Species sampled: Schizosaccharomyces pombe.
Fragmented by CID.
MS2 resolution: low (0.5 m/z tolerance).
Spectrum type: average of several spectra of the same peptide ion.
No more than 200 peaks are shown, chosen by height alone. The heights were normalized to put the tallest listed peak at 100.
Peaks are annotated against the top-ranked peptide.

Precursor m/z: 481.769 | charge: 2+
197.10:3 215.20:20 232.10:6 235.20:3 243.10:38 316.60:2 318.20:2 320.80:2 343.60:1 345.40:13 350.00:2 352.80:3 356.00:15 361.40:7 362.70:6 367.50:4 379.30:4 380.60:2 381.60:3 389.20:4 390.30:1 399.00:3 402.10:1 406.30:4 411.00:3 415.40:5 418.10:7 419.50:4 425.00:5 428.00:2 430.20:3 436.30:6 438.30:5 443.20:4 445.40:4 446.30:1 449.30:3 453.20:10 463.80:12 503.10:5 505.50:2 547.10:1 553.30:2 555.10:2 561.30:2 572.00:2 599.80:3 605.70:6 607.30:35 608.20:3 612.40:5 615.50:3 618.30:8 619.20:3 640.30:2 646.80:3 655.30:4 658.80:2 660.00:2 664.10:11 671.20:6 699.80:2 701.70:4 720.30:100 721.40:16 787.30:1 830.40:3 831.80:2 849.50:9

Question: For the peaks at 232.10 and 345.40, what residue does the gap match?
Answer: The spacing of 113.30 matches leucine or isoleucine (L/I), whose residue mass is 113.08.

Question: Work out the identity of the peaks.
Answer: 232.10 y2, 345.40 y3, 607.30 y5, 720.30 y6, 849.50 y7, 243.10 b2, 356.00 b3, 618.30 b5, 443.20 y4-NH3, 215.20 a2, 608.20 y5 M+1, 619.20 b5 M+1, 721.40 y6 M+1

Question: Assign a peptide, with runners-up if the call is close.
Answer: IELFDLGR (0.85) or LELFDLGR (0.10)
Mass alone cannot separate the I and L versions.

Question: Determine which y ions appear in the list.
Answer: y2, y3, y5, y6 and y7.

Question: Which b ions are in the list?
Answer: b2, b3 and b5.

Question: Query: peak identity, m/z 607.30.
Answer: m/z 607.30 is labelled y5, which refers to the last 5 residues (FDLGR), charge 1+.

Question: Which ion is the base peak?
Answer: That's y6 at m/z 720.30, in other words the last 6 residues (LFDLGR), charge 1+.